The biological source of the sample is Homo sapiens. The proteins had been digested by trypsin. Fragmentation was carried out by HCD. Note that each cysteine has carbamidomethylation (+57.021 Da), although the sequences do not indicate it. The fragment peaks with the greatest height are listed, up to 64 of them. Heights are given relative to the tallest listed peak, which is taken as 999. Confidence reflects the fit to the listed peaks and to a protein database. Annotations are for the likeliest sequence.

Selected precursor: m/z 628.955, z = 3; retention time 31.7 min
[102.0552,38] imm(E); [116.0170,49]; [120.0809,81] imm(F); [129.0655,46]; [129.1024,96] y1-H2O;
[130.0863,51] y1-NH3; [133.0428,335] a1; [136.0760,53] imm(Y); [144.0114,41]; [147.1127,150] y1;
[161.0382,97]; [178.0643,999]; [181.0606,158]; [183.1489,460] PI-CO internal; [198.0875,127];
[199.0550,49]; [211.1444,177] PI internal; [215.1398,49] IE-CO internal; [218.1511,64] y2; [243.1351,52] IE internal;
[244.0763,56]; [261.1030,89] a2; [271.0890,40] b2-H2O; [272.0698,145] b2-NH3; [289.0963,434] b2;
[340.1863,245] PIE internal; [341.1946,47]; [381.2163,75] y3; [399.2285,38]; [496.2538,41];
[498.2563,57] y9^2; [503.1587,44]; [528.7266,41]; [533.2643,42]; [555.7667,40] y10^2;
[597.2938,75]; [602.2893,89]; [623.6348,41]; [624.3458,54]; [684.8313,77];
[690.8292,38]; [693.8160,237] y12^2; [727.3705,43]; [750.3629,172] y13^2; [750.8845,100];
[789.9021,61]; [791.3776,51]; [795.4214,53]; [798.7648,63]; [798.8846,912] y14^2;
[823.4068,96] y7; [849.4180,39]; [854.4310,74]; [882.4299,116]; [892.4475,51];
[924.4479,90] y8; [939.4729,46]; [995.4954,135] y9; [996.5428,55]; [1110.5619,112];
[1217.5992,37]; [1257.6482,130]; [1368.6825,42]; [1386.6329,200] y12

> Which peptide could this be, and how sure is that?
CQPIEFDATGNRDYAK
Assignment confidence: 99%
Other possibilities: -

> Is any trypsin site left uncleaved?
1; cleavage was missed after R12.

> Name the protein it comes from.
Integrin alpha-V (ITGAV, P06756), residues 97 to 112.

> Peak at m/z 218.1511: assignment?
It is y2 at m/z 218.1511: the last 2 residues (AK), charge 1+.